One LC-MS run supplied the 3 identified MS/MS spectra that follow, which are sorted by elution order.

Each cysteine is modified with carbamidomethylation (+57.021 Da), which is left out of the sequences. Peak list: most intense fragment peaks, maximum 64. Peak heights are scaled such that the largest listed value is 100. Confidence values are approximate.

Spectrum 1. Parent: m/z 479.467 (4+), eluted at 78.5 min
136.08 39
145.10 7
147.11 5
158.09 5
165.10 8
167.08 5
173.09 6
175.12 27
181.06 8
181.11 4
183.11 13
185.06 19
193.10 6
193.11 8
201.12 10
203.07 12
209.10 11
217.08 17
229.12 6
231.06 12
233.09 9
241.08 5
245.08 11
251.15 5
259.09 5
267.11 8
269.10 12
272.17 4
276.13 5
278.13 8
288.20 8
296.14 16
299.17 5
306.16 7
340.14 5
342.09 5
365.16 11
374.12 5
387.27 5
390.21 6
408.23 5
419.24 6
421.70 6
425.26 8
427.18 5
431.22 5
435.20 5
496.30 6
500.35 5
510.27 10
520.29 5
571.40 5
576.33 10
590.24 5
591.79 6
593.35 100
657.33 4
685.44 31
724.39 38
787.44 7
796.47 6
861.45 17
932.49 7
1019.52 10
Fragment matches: 175.12 y1 +R, 288.20 y2 +L, 425.26 y3 +H, 496.30 y4 +A, 593.35 y5 +P, 724.39 y6 +M, 861.45 y7 +H, 932.49 y8 +A, 1019.52 y9 +S, 591.79 y10++ +Y, 229.12 b2 +LD, 158.09 y1-NH3, 408.23 y3-NH3, 576.33 y5-NH3, 201.12 a2, 181.11 internal-AH-CO, 203.07 internal-DD-CO, 209.10 internal-AH, 217.08 internal-DE-CO, 231.06 internal-DD, 241.08 internal-EE-H2O, 245.08 internal-DE, 251.15 internal-HL, 259.09 internal-EE, 269.10 internal-HM, 278.13 internal-SAH-H2O, 296.14 internal-SAH, 306.16 internal-PAH, 340.14 internal-AHM, 374.12 internal-DEE, 419.24 internal-PAHL, 427.18 internal-SAHM, 136.08 imm Y
Best match: LDDEEMYSAHMPAHLR
Match confidence: secure, 99%
PTMs: none
Chemical formula: C81H123N23O27S2

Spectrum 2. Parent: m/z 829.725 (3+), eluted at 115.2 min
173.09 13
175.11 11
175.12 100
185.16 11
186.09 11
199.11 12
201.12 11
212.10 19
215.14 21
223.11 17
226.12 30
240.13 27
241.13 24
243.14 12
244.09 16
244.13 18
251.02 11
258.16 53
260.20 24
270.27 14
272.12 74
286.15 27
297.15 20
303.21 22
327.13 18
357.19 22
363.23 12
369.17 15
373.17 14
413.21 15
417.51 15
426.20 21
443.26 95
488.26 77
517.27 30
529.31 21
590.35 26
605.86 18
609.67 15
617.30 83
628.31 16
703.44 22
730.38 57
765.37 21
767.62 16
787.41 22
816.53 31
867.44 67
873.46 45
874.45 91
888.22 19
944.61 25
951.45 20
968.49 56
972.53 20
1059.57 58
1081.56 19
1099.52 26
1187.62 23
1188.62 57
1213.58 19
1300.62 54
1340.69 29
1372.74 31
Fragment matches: 175.12 y1 +R, 488.26 y4 +AQN, 617.30 y5 +E, 730.38 y6 +L, 867.44 y7 +H, 968.49 y8 +T, 1099.52 y9 +M, 1213.58 y10 +N, 1300.62 y11 +S, 272.12 b3 +GDV, 951.45 y8-NH3, 244.13 a3
Best match: GDVITAIDGENTSNMTHLEAQNR with an M+1 precursor
Match confidence: probable, 90%
PTMs: none
Chemical formula: C100H164N32O40S
Probably mixed in: WVAIQSVSAWPEKR, 2+, precursor 828.95. Ions: 286.15 b2, 303.21 y2, 357.19 b3, 529.31 y4, 873.46 y7, 972.53 y8, 1187.62 y10

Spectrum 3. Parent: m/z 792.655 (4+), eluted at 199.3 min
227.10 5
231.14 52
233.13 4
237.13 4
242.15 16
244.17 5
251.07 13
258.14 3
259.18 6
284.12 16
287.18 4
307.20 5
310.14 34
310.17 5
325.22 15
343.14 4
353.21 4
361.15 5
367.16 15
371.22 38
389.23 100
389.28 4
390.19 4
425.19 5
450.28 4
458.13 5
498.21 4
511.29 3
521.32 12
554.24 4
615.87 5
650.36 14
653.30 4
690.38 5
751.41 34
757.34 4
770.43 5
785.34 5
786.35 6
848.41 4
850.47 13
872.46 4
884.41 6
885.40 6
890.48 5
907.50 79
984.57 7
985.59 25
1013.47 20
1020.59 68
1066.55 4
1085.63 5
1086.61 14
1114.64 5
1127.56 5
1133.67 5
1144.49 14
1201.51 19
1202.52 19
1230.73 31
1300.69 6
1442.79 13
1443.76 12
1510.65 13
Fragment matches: 450.28 y3 +FKR, 521.32 y4 +A, 650.36 y5 +E, 751.41 y6 +T, 850.47 y7 +V, 907.50 y8 +G, 1020.59 y9 +L, 1133.67 y10 +I, 1230.73 y11 +P, 615.87 y11++, 1442.79 y13 +PD, 770.43 y14++ +P, 786.35 b13++, 890.48 y8-NH3, 258.14 internal-GVT, 310.14 internal-PPD, 361.15 internal-SSW, 367.16 internal-GPPD, 425.19 internal-WTH
Best match: (ac)-SARASSWWTHVEMGPPDPILGVTEAFKR
Match confidence: probable, 90%
PTMs: acetylation on the N-terminus
Chemical formula: C143H215N39O41S

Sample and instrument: organism=Homo sapiens. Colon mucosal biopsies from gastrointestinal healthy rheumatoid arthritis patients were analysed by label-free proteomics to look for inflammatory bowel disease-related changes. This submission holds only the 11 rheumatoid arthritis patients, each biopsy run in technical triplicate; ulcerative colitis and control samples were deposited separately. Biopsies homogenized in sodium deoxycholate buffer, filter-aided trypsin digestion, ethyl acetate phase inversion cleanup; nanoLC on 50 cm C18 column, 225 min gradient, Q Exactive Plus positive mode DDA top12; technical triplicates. Experimental condition: material: colon mucosa biopsy; clinical group: rheumatoid arthritis, gastrointestinal healthy; method: label-free LC-MS/MS, Q Exactive Plus, positive DDA. Frag. method: HCD.